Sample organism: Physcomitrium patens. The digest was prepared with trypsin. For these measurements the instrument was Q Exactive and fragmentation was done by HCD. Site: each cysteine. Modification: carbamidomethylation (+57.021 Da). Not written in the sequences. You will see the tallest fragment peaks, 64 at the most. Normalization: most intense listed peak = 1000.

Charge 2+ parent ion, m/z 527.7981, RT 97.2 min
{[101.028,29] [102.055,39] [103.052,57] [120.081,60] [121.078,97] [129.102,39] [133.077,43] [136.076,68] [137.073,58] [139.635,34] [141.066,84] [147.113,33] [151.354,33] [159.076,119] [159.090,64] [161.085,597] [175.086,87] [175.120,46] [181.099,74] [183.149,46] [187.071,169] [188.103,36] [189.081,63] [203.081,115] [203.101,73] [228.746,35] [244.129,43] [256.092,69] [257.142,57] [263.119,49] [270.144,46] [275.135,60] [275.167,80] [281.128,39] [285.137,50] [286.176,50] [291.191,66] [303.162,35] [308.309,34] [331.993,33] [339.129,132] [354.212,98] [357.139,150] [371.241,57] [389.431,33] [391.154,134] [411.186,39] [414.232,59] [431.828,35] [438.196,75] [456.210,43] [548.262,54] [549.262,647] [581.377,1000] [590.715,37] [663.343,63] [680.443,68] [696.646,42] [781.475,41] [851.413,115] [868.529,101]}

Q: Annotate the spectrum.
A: y1 175.120 | y3 371.241 | y5 581.377 | y5²⁺ 291.191 | y6 680.443 | y8 868.529 | b2 187.071 | y3-NH3 354.212 | b3-H2O 256.092 | b4-H2O 357.139 | b5-H2O 456.210 | a2 159.076 | immonium E 102.055

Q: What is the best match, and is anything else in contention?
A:
1. GESTVPLPVR, probability 99%

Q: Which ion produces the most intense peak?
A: The peak at m/z 581.377 comes from y5, that is, the last 5 residues (PLPVR), charge 1+.

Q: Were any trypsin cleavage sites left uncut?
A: No site was missed.

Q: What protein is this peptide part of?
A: FAD-binding FR-type domain-containing protein (LOC112278480, A0A2K1IAC8), residues 42 to 51.